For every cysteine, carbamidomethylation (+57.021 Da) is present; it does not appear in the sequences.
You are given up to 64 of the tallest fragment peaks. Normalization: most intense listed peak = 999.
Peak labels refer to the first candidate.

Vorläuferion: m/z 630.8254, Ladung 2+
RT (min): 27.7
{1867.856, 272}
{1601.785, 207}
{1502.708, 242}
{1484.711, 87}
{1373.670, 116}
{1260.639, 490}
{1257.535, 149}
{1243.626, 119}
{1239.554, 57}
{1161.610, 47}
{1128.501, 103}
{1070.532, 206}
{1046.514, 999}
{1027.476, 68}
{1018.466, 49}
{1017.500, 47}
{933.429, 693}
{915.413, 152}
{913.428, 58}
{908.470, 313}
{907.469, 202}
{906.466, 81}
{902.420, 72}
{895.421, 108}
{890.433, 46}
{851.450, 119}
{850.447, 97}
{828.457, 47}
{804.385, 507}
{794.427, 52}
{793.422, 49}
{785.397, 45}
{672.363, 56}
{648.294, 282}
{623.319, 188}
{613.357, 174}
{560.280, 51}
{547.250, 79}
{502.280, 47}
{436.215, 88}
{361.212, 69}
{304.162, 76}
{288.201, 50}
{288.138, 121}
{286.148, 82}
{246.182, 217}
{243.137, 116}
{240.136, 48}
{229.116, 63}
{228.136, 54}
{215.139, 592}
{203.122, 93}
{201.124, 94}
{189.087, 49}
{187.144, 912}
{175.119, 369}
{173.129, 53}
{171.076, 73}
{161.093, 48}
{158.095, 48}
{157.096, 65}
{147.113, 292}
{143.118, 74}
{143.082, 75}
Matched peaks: {"y1-NH3": 158.10, "y1": 175.12, "a2": 187.14, "b2": 215.14, "y2-H2O": 286.15, "y2": 304.16, "y4": 547.25, "b5": 613.36, "y5": 648.29, "y6": 804.39, "y7-H2O": 915.41, "y7": 933.43, "y8": 1046.51, "parent": 1260.64}
Best match: TLIEK[Formyl]TNEER, 90%
Molecular formula: C52H89N15O21
Bonds covered: 7 of 9
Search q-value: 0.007
Taxon: Homo sapiens

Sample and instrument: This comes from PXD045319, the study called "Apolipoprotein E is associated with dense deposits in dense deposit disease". Sample: Homo sapiens. Sample conditions: material: laser-microdissected glomeruli (FFPE kidney biopsy); clinical group: dense deposit disease. The enzyme used for digestion was trypsin.